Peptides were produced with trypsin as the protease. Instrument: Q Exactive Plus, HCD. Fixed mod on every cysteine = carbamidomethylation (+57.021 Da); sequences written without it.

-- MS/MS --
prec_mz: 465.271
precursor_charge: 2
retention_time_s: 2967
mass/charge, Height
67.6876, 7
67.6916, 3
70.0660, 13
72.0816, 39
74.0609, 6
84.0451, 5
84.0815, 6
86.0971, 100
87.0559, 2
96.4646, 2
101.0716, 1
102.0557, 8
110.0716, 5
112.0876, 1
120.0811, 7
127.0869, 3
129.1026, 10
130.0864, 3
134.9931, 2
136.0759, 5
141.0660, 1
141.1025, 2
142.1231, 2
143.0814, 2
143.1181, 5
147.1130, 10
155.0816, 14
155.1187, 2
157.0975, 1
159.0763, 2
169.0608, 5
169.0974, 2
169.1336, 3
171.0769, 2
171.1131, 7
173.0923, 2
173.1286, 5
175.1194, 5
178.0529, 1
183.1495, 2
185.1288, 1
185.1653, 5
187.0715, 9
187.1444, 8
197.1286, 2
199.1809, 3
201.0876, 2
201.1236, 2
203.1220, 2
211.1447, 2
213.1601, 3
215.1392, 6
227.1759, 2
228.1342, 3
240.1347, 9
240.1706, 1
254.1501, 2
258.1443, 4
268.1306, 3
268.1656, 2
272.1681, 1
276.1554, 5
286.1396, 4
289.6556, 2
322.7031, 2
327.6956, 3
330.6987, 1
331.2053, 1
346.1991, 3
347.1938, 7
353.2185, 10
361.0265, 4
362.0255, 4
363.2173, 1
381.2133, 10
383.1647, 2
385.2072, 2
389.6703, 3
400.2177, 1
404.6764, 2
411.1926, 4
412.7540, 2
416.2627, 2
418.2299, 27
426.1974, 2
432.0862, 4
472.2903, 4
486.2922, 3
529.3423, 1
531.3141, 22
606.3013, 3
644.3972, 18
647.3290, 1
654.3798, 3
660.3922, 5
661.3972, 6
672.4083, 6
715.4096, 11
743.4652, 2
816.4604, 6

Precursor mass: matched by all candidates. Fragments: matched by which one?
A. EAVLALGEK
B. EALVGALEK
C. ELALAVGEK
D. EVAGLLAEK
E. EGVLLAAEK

The answer is E.

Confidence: secure, 99%
Identified fragments: 147.1130 is y1, 276.1554 is y2, 347.1938 is y3, 418.2299 is y4, 531.3141 is y5, 644.3972 is y6, 322.7031 is y6^2, 743.4652 is y7, 187.0715 is b2, 286.1396 is b3, 654.3798 is b7, 129.1026 is y1-H2O, 130.0864 is y1-NH3, 400.2177 is y4-H2O, 169.0608 is b2-H2O, 268.1306 is b3-H2O, 381.2133 is b4-H2O, 102.0557 is a1, 159.0763 is a2, 258.1443 is a3, 143.0814 is AA internal, 157.0975 is GV internal, 173.0923 is AE-CO internal, 185.1288 is LA internal, 185.1653 is VL-CO internal, 199.1809 is LL-CO internal, 201.0876 is AE internal, 213.1601 is VL internal, 227.1759 is LL internal, 385.2072 is LAAE internal, 72.0816 is imm. V, 84.0451 is imm. E-H2O, 84.0815 is imm. K-NH3, 86.0971 is imm. L/I